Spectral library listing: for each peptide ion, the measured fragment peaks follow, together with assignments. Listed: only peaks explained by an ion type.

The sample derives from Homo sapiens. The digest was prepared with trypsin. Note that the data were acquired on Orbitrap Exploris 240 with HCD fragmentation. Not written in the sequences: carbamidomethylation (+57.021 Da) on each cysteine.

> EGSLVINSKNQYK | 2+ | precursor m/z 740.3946
101.071	16	Q immonium
129.102	50	y1-H2O
130.086	13	y1-NH3
136.076	15	Y immonium
147.113	20	y1
256.092	33	b3-H2O
274.102	48	b3
310.174	23	y2
359.191	25	a4
369.177	50	b4-H2O
387.185	23	b4
468.244	19	b5-H2O
552.276	25	y4
680.367	17	y5
767.400	33	y6
864.416	19	y7-NH3
881.440	73	y7
977.503	15	y8-NH3
994.527	100	y8
1093.588	38	y9
Confidence: high

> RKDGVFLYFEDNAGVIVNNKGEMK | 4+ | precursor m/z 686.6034
120.081	100	F immonium
129.102	35	y1-H2O
130.086	8	y1-NH3
136.075	66	Y immonium
147.112	16	y1
249.123	11	internal FE-CO
277.118	10	internal FE
278.152	19	y2
283.143	22	internal YF-CO
311.139	8	internal YF
400.230	9	b3
464.217	19	y4
528.324	11	a5
556.320	14	b5
594.824	11	y11 2+
675.396	8	a6
703.386	24	b6
706.354	9	y6
744.872	14	y14 2+
788.474	15	a7
809.396	15	y15 2+
816.472	26	b7
820.396	27	y7
882.931	16	y16 2+
919.464	35	y8
979.532	18	b8
1032.548	37	y9
1188.637	18	y11
Confidence: high

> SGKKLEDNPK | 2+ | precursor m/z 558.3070
129.102	100	y1-H2O
130.086	3	y1-NH3
145.061	2	b2
147.113	6	y1
186.124	15	internal GK
226.156	10	y2-H2O
244.166	32	y2
255.145	3	b3-H2O
257.198	4	internal KK
273.156	6	b3
341.180	5	y3-NH3
358.208	13	y3
383.240	3	b4-H2O
401.252	7	b4
422.232	3	y7 2+
472.204	2	internal LEDN
473.236	8	y4
486.280	7	y8 2+
496.323	3	b5-H2O
514.336	5	b5
514.789	6	y9 2+
549.302	5	precursor-H2O 2+
549.795	6	precursor-NH3 2+
602.279	14	y5
643.375	4	b6
698.333	3	y6-NH3
715.362	35	y6
758.401	8	b7
825.439	3	y7-H2O
826.430	4	y7-NH3
843.456	29	y7
855.422	4	b8-NH3
872.448	11	b8
Confidence: high